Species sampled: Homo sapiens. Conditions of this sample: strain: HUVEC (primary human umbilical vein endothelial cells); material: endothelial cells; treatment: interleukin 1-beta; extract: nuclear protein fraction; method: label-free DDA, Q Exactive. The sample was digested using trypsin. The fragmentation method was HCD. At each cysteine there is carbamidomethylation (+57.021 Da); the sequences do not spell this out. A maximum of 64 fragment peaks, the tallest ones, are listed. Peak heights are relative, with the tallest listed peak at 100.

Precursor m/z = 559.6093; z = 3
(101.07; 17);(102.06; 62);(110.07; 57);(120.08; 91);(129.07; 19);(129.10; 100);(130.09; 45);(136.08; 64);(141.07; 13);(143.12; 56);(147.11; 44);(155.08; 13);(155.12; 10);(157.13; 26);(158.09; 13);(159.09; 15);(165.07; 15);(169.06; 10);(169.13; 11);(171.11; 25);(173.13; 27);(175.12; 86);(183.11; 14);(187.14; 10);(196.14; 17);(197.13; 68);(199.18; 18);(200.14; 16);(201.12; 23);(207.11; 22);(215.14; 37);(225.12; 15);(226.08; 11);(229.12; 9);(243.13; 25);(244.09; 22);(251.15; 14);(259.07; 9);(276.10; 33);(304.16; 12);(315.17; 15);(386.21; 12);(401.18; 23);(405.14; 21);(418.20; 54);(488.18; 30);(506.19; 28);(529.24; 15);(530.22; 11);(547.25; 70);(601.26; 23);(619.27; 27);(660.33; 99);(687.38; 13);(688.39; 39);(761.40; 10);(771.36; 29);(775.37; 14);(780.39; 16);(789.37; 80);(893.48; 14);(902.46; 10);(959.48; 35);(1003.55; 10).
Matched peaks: 101.07 = imm(Q); 102.06 = imm(E); 158.09 = y1-NH3+; 175.12 = y1+; 259.07 = b2-NH3+; 276.10 = b2+; 304.16 = y2+; 401.18 = y3-NH3+; 405.14 = b3+; 418.20 = y3+; 488.18 = b4-H2O+; 506.19 = b4+; 529.24 = y4-H2O+; 530.22 = y4-NH3+; 547.25 = y4+; 601.26 = b5-H2O+; 619.27 = b5+; 660.33 = y5+; 771.36 = y6-H2O+; 775.37 = b7+; 789.37 = y6+; 902.46 = y7+; 959.48 = y8+
Matches:
  M[+15.9949]QETLVGLELENER 0.99
Elemental formula: C69H117N19O27S; Theoretical neutral mass: 1675.8087 Da; Explained intensity: 42%; Backbone bonds with an ion: 12 of 13; Measured neutral mass: 1675.806 Da; Order taken from the database: M1-Q2